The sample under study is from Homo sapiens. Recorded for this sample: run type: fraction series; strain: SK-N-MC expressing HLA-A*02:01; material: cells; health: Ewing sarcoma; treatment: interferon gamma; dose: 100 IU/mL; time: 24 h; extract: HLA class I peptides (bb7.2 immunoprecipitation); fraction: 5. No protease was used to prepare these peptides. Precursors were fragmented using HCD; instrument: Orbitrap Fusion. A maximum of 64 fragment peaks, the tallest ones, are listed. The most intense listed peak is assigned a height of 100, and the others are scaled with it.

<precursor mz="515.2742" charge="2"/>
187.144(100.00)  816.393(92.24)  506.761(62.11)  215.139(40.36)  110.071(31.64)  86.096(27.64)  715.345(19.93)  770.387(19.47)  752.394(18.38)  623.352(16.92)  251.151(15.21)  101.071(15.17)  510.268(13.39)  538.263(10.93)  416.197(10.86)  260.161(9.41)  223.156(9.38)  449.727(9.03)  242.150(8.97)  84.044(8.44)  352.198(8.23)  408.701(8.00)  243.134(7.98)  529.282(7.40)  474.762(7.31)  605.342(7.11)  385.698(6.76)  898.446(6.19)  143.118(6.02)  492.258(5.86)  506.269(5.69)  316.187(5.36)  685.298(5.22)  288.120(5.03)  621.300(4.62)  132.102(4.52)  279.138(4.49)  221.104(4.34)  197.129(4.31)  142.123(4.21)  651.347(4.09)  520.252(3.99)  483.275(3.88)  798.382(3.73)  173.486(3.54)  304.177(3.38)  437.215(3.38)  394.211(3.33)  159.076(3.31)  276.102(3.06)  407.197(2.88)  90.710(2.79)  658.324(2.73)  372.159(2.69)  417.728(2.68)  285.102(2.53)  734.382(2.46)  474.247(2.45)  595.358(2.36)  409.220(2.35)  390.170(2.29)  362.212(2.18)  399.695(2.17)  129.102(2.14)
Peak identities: y1 +L = 132.102, y2 +Q = 260.161, y3 +M[+15.9949] = 407.197, b2 +HL = 251.151, b5 +ATS = 510.268, b6 +L = 623.352, b7 +M[+15.9949] = 770.387, b7^2 = 385.698, b8 +Q = 898.446, b8^2 = 449.727, y2-H2O = 242.150, y2-NH3 = 243.134, y3-NH3 = 390.170, b3-H2O = 304.177, b5-H2O = 492.258, b6-H2O = 605.342, a2 = 223.156, a6 = 595.358, p-CH4SO^2 = 483.275, p-H2O^2 = 506.269, p-NH3^2 = 506.761, imm(Q-NH3) = 84.044, imm(L/I) = 86.096, imm(Q) = 101.071, imm(H) = 110.071
Possible sequences: {"HLATSLM[+15.9949]QL": 0.99}
Formula: C44H76N12O14S | Calculated monoisotopic mass: 1028.5325 Da | Mass error: +1.3 ppm | From protein: Exocyst complex component 6B (EXOC6B, Q9Y2D4) | Precursor neutral mass: 1028.534 Da | Order taken from the database: H1-L2, A3-S5
Apparently also in the isolation window: TLTGELHM[+15.9949]I/2 at m/z 515.77, with b2 = 215.139, y2 = 279.138, b3 = 316.187, y3 = 416.197, y4 = 529.282, y5 = 658.324, y6 = 715.345, b7 = 752.394, y7 = 816.393